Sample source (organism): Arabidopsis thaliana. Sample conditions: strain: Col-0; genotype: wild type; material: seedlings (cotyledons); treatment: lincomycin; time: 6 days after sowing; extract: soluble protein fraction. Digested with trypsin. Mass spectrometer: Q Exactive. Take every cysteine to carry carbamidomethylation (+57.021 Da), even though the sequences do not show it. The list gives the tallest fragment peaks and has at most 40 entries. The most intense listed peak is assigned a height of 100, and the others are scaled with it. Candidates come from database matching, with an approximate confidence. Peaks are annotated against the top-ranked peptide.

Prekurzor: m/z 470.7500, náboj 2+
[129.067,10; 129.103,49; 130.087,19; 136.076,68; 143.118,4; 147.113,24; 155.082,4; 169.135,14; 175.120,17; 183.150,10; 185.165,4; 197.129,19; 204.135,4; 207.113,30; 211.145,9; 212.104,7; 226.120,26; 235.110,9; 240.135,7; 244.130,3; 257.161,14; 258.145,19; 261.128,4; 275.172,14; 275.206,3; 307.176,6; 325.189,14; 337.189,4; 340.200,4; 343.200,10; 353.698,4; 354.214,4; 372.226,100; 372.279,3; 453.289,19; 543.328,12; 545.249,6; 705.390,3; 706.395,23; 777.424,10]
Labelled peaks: 129.103 = y1-H2O | 130.087 = y1-NH3 | 136.076 = imm. Y | 147.113 = y1 | 155.082 = GP internal | 207.113 = a2 | 212.104 = PN internal | 235.110 = b2 | 275.206 = y2 | 340.200 = PNK internal | 353.698 = y6 2+ | 372.226 = y3-NH3 | 543.328 = y5 | 706.395 = y6 | 777.424 = y7
First choice: YAYGPNKK
Probability: 0.95
Runners-up: nothing close
PTMs: none | Elemental formula: C44H65N11O12 | Theoretical neutral mass: 939.4814 Da | Precursor error: +4.3 ppm | Intensity explained: 60% | Bond coverage: 5 of 7 | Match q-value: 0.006 | Taxon: Arabidopsis thaliana | Observed mass: 939.485 Da